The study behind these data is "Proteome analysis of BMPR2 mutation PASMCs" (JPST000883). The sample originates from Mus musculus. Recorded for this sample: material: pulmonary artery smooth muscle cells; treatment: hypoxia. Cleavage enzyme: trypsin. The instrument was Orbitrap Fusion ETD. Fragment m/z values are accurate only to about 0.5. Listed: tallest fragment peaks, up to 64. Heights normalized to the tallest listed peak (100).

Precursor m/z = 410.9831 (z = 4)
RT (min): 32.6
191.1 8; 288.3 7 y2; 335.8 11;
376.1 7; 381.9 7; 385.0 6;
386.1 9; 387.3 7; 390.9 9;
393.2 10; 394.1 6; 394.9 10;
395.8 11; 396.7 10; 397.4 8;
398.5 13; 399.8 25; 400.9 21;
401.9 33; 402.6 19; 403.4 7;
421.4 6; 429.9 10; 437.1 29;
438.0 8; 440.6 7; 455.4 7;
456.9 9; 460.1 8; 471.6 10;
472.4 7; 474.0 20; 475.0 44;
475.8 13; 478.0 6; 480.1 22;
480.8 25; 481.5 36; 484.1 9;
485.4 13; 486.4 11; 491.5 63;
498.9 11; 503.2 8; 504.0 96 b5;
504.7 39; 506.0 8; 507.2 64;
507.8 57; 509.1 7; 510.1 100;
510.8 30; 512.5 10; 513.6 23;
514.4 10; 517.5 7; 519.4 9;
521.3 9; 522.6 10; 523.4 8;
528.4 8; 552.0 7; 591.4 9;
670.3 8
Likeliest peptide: NAGTC[Carbamidomethyl]LSPAVIVGLLR - fair
Neutral mass: 1639.903 Da